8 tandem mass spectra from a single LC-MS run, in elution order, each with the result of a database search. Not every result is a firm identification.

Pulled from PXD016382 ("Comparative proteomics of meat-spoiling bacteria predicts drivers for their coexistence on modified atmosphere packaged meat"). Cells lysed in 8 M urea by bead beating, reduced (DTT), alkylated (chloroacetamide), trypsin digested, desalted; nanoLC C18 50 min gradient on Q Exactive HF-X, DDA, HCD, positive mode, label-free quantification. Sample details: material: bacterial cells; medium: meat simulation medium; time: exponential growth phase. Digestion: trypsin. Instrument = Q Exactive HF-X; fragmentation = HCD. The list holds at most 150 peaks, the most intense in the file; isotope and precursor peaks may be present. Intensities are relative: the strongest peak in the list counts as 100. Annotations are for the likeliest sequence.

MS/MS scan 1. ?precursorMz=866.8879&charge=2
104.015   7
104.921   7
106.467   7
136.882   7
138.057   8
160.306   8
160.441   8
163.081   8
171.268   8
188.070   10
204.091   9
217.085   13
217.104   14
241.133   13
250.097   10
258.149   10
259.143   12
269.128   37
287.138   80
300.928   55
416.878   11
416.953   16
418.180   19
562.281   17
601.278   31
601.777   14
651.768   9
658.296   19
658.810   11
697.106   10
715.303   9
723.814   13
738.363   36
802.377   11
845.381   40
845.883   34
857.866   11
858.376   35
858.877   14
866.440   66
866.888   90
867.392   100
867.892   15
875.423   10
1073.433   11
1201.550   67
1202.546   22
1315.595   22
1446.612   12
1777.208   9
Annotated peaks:
- 188.07: b2
- 259.14: a3
- 269.13: b3-H2O
- 287.14: b3
- 418.18: b4
- 601.28: y12++
- 601.78: y12++ 13C
- 658.30: y13++
- 715.30: y14-NH3++
- 738.36: y8
- 858.38: p-NH3++
- 858.88: p-NH3++ 13C
- 866.89: p++
- 867.39: p++ 13C
- 867.89: p++ 13C2
- 875.42: y9
- 1201.55: y12
- 1202.55: y12 13C
- 1315.60: y13
Call: [Carbamyl]-GSVMNPNDHPHGGGEGK (confidence 35%)
Observed mass: 1731.761 Da

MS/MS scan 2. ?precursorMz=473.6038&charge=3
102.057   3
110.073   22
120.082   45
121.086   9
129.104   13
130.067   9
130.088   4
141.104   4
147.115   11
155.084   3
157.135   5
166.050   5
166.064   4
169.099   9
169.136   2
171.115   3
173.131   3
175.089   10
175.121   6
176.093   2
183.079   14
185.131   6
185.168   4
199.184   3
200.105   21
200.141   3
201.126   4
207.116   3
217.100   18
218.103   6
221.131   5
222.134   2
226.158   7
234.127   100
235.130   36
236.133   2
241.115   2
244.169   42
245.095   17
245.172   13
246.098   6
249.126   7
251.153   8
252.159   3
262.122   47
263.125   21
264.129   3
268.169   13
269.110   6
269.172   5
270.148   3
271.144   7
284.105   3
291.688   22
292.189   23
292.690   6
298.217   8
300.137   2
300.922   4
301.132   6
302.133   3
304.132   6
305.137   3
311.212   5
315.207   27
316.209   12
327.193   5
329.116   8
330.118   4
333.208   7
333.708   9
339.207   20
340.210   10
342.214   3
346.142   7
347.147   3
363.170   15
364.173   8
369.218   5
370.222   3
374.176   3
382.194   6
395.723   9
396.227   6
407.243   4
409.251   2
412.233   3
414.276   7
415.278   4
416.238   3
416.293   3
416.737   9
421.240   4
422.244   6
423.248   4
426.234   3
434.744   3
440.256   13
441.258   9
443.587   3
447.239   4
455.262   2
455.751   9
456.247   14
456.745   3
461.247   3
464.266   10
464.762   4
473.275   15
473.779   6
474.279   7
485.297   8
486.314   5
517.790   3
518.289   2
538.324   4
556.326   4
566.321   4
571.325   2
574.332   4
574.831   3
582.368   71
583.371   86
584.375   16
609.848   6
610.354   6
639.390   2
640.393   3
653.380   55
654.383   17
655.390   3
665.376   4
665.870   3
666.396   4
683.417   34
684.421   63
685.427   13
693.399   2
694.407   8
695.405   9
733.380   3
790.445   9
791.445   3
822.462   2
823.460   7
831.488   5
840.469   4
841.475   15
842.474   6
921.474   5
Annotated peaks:
- 110.07: Imm-H
- 175.12: y1
- 183.08: b2-NH3
- 200.11: b2
- 271.14: b3
- 327.19: y6++
- 370.22: y3-H2O
- 395.72: y7++
- 396.23: y7++ 13C
- 461.25: y8++
- 517.79: y9++
- 518.29: y9++ 13C
- 556.33: y5
- 574.33: y10++
- 574.83: y10++ 13C
- 609.85: y11++
- 610.35: y11++ 13C
- 653.38: y6
- 654.38: y6 13C
- 655.39: y6 13C2
- 665.38: y12-NH3++
- 790.45: y7
- 791.45: y7 13C
- 921.47: y8
Call: AQAIIMHPAPVNR isolated at M+1 (confidence 90%)
Observed mass: 1417.790 Da (M+1 peak) | Residues the ladder does not order: A1-Q2, A9-N12

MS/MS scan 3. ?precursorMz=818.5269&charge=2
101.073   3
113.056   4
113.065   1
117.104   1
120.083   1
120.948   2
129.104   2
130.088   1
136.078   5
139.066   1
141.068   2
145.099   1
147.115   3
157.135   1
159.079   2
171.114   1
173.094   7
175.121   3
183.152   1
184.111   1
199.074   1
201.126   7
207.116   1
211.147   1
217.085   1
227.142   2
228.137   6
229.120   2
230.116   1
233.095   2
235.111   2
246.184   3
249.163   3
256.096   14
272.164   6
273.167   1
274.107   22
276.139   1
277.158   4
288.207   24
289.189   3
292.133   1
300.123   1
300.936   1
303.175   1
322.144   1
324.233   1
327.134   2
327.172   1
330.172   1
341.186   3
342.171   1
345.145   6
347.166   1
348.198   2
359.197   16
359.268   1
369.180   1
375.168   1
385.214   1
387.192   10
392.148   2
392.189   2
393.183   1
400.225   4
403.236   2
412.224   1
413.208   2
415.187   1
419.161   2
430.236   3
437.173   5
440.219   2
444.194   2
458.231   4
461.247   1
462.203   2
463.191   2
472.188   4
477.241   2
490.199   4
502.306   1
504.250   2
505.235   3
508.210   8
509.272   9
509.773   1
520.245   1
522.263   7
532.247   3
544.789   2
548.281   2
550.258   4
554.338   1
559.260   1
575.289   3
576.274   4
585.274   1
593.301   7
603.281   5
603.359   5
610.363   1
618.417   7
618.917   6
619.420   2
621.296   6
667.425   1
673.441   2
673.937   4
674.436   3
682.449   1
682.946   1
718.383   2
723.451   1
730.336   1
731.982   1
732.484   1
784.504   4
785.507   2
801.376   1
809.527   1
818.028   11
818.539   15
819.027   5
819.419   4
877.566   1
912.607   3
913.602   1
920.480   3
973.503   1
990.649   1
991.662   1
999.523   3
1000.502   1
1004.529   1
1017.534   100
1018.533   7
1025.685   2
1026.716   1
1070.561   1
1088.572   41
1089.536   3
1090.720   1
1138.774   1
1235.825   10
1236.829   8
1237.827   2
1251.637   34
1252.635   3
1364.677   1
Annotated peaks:
- 101.07: Imm-Q
- 129.10: y1-H2O
- 130.09: y1-NH3
- 145.10: a2
- 147.12: y1
- 173.09: b2
- 246.18: y2
- 272.16: b3
- 273.17: b3 13C
- 359.27: y3
- 400.23: b4
- 610.36: b6
- 618.42: y11++
- 618.92: y11++ 13C
- 619.42: y11++ 13C2
- 673.44: y12-H2O++
- 673.94: y12-NH3++
- 674.44: y12-NH3++ 13C
- 682.45: y12++
- 682.95: y12++ 13C
- 723.45: b7
- 731.98: y13++
- 732.48: y13++ 13C
- 784.50: y7
- 785.51: y7 13C
- 818.03: p++
- 912.61: y8
- 1025.69: y9
- 1138.77: y10
- 1235.83: y11
- 1236.83: y11 13C
- 1237.83: y11 13C2
Call: TAVQPIIKPTQVLVK isolated at M+1 (confidence 80%)
Observed mass: 1635.039 Da (M+1 peak)

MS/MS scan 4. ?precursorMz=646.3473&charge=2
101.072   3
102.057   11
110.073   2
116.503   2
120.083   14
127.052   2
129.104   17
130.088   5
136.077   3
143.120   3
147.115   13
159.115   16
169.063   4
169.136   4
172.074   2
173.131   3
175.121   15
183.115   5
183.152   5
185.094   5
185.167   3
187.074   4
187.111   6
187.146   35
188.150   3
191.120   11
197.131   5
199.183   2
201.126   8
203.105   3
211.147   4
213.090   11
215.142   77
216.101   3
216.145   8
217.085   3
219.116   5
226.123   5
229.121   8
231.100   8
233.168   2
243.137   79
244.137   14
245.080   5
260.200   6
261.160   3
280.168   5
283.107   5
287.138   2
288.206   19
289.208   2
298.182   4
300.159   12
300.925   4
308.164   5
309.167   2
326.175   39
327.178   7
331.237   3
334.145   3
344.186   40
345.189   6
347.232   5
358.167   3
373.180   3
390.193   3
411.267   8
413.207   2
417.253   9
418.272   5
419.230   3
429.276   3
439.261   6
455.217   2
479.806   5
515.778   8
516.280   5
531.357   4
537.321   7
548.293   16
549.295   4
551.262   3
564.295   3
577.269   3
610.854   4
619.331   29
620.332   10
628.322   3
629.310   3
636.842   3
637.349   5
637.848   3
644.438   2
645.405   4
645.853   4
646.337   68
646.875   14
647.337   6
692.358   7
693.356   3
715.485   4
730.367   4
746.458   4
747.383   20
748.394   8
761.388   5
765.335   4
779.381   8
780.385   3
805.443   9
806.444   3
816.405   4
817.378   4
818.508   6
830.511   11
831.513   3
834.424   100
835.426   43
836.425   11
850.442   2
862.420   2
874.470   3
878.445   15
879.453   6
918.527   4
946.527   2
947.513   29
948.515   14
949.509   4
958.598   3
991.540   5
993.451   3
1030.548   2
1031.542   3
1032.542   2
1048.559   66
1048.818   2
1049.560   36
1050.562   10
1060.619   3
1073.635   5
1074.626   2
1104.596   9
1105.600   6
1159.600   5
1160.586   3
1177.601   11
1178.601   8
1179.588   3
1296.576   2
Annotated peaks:
- 101.07: Imm-Q
- 102.06: Imm-E
- 173.13: int. IS-CO
- 175.12: y1
- 183.12: int. IS-H2O
- 201.13: int. IS
- 203.11: int. ET-CO
- 213.09: int. ET-H2O
- 215.14: a2
- 216.10: int. SQ
- 216.15: a2 13C
- 231.10: int. ET
- 243.14: b2
- 287.14: int. SQA
- 288.21: y2
- 289.21: y2 13C
- 326.18: b3-H2O
- 327.18: b3-H2O 13C
- 344.19: b3
- 345.19: b3 13C
- 417.25: y3
- 439.26: b4-H2O
- 515.78: y9-H2O++
- 516.28: y9-H2O++ 13C
- 548.29: y4
- 549.30: y4 13C
- 619.33: y5
- 620.33: y5 13C
- 636.84: p-H2O++
- 637.35: p-H2O++ 13C
- 637.85: p-H2O++ 13C2
- 730.37: y6-NH3
- 834.42: y7
- 835.43: y7 13C
- 836.43: y7 13C2
- 947.51: y8
- 948.52: y8 13C
- 1030.55: y9-H2O
- 1048.56: y9
- 1049.56: y9 13C
- 1050.56: y9 13C2
- 1159.60: y10-H2O
- 1160.59: y10-NH3
- 1177.60: y10
- 1178.60: y10 13C
Call: IETISQAMELR isolated at M+1 (confidence 99%)
Observed mass: 1290.680 Da (M+1 peak) | Residues the ladder does not order: S5-Q6

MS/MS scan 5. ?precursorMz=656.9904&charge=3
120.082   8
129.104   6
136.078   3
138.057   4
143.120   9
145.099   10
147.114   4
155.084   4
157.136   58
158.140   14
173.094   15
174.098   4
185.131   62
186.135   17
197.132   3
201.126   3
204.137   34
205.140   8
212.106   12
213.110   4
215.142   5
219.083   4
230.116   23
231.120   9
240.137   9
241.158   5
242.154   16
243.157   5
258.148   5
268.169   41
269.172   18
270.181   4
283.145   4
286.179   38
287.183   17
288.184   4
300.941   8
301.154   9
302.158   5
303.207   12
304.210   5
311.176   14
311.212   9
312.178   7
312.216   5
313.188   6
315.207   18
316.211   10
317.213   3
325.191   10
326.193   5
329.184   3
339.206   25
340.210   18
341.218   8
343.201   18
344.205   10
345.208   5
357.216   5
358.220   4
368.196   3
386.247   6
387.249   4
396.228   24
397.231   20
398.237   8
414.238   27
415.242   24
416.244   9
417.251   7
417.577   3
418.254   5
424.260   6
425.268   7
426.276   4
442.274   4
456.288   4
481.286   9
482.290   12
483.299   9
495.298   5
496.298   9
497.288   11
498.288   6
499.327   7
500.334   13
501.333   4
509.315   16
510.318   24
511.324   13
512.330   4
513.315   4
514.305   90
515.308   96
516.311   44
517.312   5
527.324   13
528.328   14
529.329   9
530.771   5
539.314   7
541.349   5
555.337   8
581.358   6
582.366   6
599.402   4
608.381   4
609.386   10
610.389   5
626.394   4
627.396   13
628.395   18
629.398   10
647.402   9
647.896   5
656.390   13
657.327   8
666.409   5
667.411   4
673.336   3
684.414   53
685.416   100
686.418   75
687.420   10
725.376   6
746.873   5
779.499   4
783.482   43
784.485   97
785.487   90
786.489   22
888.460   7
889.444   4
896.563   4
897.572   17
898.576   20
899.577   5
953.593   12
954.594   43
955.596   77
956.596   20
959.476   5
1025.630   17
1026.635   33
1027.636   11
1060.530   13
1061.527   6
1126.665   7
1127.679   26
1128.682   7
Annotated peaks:
- 120.08: Imm-F
- 136.08: Imm-Y
- 240.14: b3-H2O
- 258.15: b3
- 311.18: b4-H2O
- 329.18: b4
- 530.77: y9++
- 539.31: y4
- 673.34: y12++
- 725.38: y6
- 746.87: y13++
- 959.48: y8
- 1060.53: y9
- 1061.53: y9 13C
Call: GSLAM[Oxidation]FDAVTAYADHLNR isolated at M+1 (confidence 70%)
Observed mass: 1967.949 Da (M+1 peak)

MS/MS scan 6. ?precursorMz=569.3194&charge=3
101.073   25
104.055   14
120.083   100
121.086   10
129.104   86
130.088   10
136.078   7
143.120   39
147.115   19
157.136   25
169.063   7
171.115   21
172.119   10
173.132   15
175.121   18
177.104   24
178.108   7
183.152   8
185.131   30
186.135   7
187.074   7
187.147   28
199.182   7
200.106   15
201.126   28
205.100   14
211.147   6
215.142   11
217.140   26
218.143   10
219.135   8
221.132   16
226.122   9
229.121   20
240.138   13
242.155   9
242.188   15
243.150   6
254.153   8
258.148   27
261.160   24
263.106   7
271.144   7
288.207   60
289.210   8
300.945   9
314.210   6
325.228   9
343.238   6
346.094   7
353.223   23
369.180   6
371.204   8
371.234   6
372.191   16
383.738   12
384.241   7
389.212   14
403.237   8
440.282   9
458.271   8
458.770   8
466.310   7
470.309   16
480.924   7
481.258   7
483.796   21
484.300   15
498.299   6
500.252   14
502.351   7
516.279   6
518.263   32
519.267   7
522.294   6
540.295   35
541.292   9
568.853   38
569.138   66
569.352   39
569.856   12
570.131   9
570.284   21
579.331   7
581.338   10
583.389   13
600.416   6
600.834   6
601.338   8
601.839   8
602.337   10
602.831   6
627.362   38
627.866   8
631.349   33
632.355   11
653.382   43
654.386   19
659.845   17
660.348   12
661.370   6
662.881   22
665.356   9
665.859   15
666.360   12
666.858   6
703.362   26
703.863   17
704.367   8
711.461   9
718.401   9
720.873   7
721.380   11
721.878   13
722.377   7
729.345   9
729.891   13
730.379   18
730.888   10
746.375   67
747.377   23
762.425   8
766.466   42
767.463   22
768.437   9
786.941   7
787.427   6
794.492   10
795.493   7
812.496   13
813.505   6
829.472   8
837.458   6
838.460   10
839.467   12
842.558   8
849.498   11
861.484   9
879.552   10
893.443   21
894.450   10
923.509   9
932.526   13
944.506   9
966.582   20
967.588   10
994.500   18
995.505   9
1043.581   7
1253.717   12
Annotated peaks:
- 101.07: Imm-Q
- 120.08: Imm-F
- 121.09: Imm-F 13C
- 129.10: y1-H2O
- 130.09: y1-NH3
- 147.12: y1
- 242.19: b2
- 243.15: y2-H2O
- 261.16: y2
- 372.19: y3-NH3
- 389.21: y3
- 470.31: b4
- 500.25: y4-H2O
- 518.26: y4
- 519.27: y4 13C
- 583.39: b5
- 631.35: y5
- 632.36: y5 13C
- 711.46: b6
- 729.35: y6-NH3
- 746.38: y6
- 747.38: y6 13C
- 787.43: y13-H2O++
- 794.49: b7-H2O
- 795.49: b7-H2O 13C
- 812.50: b7
- 813.51: b7 13C
- 893.44: y7
- 894.45: y7 13C
- 994.50: y8
- 995.51: y8 13C
Call: IKIDLQTFDLEQNK isolated at M+1 (confidence 99%)
Observed mass: 1704.936 Da (M+1 peak) | Residues the ladder does not order: I1-K2, I3-D4

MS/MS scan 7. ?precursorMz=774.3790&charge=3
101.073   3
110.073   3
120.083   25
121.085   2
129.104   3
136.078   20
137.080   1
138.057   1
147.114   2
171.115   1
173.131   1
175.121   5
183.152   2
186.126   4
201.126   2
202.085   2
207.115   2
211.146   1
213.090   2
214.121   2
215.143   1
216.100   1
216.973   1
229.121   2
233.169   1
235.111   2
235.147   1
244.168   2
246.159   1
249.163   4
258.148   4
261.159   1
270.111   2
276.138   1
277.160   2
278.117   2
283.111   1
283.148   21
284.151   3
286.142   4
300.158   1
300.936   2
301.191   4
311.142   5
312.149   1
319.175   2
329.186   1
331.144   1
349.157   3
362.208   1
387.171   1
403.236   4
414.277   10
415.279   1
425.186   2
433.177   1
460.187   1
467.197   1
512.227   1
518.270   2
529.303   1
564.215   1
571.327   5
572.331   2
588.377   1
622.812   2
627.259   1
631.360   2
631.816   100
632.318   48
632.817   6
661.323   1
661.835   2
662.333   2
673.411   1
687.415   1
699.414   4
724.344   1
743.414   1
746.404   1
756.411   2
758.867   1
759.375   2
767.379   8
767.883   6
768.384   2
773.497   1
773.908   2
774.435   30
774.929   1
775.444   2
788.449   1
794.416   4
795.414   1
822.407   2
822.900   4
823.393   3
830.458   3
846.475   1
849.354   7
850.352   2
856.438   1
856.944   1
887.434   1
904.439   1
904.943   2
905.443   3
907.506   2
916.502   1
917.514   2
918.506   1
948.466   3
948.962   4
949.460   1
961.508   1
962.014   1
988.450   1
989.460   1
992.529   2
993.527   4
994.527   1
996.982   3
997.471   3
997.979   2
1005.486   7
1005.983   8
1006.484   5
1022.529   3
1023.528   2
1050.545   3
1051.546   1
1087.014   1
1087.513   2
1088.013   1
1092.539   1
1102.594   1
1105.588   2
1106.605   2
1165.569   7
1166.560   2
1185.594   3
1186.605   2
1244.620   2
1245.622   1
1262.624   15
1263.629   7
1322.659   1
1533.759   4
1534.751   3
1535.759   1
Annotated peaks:
- 101.07: Imm-Q
- 110.07: Imm-H
- 120.08: Imm-F
- 121.09: Imm-F 13C
- 136.08: Imm-Y
- 137.08: Imm-Y 13C
- 175.12: y1
- 283.15: a2
- 284.15: a2 13C
- 311.14: b2
- 331.14: int. NSF-H2O
- 349.16: int. NSF
- 403.24: y3
- 425.19: b3
- 512.23: b4
- 518.27: y4
- 627.26: int. PNHYD
- 631.36: y5
- 661.84: y10++
- 662.33: y10++ 13C
- 758.87: y12-NH3++
- 759.38: y12-NH3++ 13C
- 767.38: y12++
- 767.88: y12++ 13C
- 768.38: y12++ 13C2
- 794.42: y6
- 795.41: y6 13C
- 822.41: y13-H2O++
- 822.90: y13-NH3++
- 904.94: y14++
- 905.44: y14++ 13C
- 907.51: y7
- 948.47: y15++
- 948.96: y15++ 13C
- 949.46: y15++ 13C2
- 996.98: y16-NH3++
- 1005.49: y16++
- 1005.98: y16++ 13C
- 1006.48: y16++ 13C2
- 1022.53: y8
- 1023.53: y8 13C
- 1087.01: y17++
- 1087.51: y17++ 13C
- 1088.01: y17++ 13C2
- 1185.59: y9
- 1186.61: y9 13C
- 1322.66: y10
- 1533.76: y12
- 1534.75: y12 13C
- 1535.76: y12 13C2
Call: FYNSFQPNHYDIYLDIDR isolated at M+1 (confidence 90%)
Observed mass: 2320.115 Da (M+1 peak) | Residues the ladder does not order: F5-Q6, P7-N8, I16-D17

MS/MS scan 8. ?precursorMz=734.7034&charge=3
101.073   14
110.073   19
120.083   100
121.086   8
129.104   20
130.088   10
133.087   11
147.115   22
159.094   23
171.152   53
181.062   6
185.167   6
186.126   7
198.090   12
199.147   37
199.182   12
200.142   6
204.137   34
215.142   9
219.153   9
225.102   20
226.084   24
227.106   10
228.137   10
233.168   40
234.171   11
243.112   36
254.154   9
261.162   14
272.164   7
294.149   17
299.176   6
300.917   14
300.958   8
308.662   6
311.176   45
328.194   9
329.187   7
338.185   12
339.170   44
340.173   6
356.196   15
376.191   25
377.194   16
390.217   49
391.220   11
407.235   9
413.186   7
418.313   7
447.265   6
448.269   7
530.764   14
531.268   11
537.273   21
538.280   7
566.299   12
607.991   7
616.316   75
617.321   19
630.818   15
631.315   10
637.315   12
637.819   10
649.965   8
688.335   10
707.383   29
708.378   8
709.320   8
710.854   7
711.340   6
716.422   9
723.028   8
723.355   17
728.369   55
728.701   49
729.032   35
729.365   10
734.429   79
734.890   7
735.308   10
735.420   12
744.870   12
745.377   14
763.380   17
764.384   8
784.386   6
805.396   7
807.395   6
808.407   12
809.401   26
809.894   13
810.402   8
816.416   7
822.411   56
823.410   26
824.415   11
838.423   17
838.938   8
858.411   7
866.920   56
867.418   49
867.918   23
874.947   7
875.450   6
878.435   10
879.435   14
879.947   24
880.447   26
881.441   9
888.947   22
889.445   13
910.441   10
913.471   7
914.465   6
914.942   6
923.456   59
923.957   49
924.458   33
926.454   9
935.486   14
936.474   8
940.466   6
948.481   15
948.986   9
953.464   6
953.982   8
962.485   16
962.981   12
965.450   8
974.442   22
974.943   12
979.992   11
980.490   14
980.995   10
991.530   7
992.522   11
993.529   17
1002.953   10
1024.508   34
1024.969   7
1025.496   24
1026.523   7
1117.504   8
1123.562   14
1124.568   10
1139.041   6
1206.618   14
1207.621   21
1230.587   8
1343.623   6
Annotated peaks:
- 101.07: a1
- 110.07: Imm-H
- 120.08: Imm-F
- 121.09: Imm-F 13C
- 129.10: y1-H2O
- 130.09: y1-NH3
- 147.12: y1
- 159.09: Imm-W
- 186.13: y2-H2O
- 200.14: int. NI-CO
- 204.14: y2
- 225.10: b2-H2O
- 226.08: b2-NH3
- 227.11: int. PE
- 228.14: int. NI
- 243.11: b2
- 308.66: y5++
- 328.19: a3
- 338.19: b3-H2O
- 339.17: b3-NH3
- 340.17: b3-NH3 13C
- 356.20: b3
- 390.22: y3
- 391.22: y3 13C
- 413.19: int. PEW
- 530.76: b9-H2O++
- 531.27: b9-H2O++ 13C
- 566.30: b5-H2O
- 616.32: y5
- 617.32: y5 13C
- 630.82: y10++
- 631.32: y10++ 13C
- 637.32: b11-H2O++
- 637.82: b11-H2O++ 13C
- 688.34: y11++
- 710.85: b12-H2O++
- 711.34: b12-NH3++
- 728.37: p-H2O+++
- 728.70: p-H2O+++ 13C
- 729.03: p-H2O+++ 13C2
- 729.37: p-H2O+++ 13C3
- 744.87: y12++
- 745.38: y6-H2O
- 763.38: y6
- 764.38: y6 13C
- 784.39: b13-H2O++
- 809.40: y13++
- 858.41: y14-NH3++
- 866.92: y14++
- 867.42: y14++ 13C
- 867.92: y14++ 13C2
- 910.44: y7
- 914.94: y15-NH3++
- 923.46: y15++
- 923.96: y15++ 13C
- 924.46: y15++ 13C2
- 979.99: y16++
- 980.49: y16++ 13C
- 981.00: y16++ 13C2
- 1024.51: y8
- 1123.56: y9
- 1124.57: y9 13C
Call: QNILDELDHVNFFPEWGK isolated at M+1 (confidence 99%)
Observed mass: 2201.088 Da (M+1 peak) | Residues the ladder does not order: Q1-N2, P14-E15